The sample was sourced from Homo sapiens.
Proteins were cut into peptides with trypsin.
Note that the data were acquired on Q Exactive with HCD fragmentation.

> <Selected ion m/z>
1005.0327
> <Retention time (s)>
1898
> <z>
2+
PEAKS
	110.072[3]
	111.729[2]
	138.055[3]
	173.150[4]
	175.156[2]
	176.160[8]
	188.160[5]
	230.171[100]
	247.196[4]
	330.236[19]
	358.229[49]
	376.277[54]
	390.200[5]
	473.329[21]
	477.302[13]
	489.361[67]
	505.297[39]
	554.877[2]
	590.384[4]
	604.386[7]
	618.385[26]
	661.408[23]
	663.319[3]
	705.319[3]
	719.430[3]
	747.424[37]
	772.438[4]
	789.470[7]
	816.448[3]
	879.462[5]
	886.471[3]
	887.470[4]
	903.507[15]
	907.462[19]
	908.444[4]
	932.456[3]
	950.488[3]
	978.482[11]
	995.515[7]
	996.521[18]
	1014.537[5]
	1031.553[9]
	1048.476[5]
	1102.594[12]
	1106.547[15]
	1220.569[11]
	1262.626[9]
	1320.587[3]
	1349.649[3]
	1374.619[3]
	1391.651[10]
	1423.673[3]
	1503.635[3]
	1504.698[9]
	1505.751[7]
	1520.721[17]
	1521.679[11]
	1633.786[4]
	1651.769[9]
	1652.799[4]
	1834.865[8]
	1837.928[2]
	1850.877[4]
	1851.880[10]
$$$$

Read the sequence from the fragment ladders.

The neutral mass calculated from the precursor m/z 1005.0327 and charge 2+ is 2008.051 Da.

y series, reading in from the C-terminus, initial value water plus a proton (19.018):
y1 376.277: +357.259 = K(+229.16)
y2 489.361: +113.084 = L/I
y3 604.386: +115.025 = D
y4 661.408: +57.022 = G
y5 789.470: +128.062 = Q
y6 903.507: +114.037 = N
y7 1031.553: +128.046 = Q
y8 1102.594: +71.041 = A
y9 1262.626: +160.032 = C(+57.02)
y10 1391.651: +129.025 = E
Difference between MH+ and the last y ion: 617.41 = a gap, left open

We read the b series from the N-terminus, starting from a proton (1.007):
b1 358.229: +357.222 = Q with the terminal +229.16
b2 505.297: +147.068 = F
b3 618.385: +113.088 = L/I
b4 747.424: +129.039 = E
b5 907.462: +160.038 = C(+57.02)
b6 978.482: +71.020 = A
b7 1106.547: +128.065 = Q
b? 1633.786: +527.239 = a gap, left open
Beyond the last b ion, up to the whole peptide (MH+, less water): 357.26 = K(+229.16)

Calculated mass 2008.045 Da; matched peptide [+229.1629]-QFLEC[+57.0215]AQNQGDIK[+229.1629]. Telling L from I takes more than these masses.

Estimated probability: 0.99
Peaks accounted for: whole tag (230.171), a1 (330.236), b1 (358.229), y1 (376.277), int FLE (390.200), a2 (477.302), y2 (489.361), b2 (505.297), a3 (590.384), y3 (604.386), b3 (618.385), y4 (661.408), a4 (719.430), b4 (747.424), y5-17 (772.438), y5 (789.470), a5 (879.462), y6-17 (886.471), y6 (903.507), b5 (907.462), b6 (978.482), parent-17(2+) (996.521), y7-17 (1014.537), y7 (1031.553), y8 (1102.594), b7 (1106.547), b8 (1220.569), y9 (1262.626), y10 (1391.651), b11 (1520.721), b12 (1633.786)